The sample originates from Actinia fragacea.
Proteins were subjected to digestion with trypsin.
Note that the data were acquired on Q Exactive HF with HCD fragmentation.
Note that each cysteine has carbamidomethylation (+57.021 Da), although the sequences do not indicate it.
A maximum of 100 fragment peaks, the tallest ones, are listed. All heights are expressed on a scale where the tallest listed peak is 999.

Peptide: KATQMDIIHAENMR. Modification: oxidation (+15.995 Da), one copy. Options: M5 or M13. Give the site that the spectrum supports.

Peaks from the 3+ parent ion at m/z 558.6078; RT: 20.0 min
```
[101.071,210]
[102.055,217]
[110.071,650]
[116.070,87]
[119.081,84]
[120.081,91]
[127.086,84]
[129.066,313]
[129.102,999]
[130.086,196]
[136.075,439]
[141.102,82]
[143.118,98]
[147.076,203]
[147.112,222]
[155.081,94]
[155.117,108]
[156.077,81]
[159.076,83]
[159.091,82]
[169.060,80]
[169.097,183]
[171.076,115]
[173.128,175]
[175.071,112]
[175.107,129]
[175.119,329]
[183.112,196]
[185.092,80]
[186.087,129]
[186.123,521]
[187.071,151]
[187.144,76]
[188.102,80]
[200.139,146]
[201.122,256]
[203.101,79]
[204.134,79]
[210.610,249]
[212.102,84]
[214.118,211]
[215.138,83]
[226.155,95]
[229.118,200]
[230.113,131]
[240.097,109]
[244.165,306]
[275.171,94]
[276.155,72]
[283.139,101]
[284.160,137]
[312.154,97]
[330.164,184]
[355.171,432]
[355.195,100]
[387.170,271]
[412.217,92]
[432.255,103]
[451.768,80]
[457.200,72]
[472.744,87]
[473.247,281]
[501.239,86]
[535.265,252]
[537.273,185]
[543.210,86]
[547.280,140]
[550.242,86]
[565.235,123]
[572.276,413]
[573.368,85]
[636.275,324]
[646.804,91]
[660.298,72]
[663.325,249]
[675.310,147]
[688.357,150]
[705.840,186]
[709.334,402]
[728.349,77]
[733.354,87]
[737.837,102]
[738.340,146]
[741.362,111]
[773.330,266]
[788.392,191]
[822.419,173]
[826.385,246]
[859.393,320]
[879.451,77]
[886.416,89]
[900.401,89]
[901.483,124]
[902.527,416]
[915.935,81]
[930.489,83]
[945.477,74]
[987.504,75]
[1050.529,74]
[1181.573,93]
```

ion(s): y(6)++ at 387.170, y(5) at 636.275 and y(6) at 773.330 | fits: M13 | does not fit: M5. The location is M13: KATQMDIIHAENM[+15.9949]R.

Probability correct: 0.99
Matched peaks: {"175.12": "y(1)", "565.24": "y(4)", "636.28": "y(5)", "773.33": "y(6)", "387.17": "y(6)++", "886.42": "y(7)", "737.84": "y(12)++", "200.14": "b(2)", "675.31": "b(6)", "788.39": "b(7)", "901.48": "b(8)", "501.24": "y(4)-CH4SO", "572.28": "y(5)-CH4SO", "709.33": "y(6)-CH4SO", "355.17": "y(6)-CH4SO++", "822.42": "y(7)-CH4SO", "1050.53": "y(9)-CH4SO", "1181.57": "y(10)-CH4SO", "705.84": "y(12)-CH4SO++", "183.11": "b(2)-NH3", "284.16": "b(3)-NH3", "412.22": "b(4)-NH3", "537.27": "precursor-CH4SO+++", "101.07": "Imm-Q", "102.06": "Imm-E", "110.07": "Imm-H", "738.34": "y(12)++ M+1"}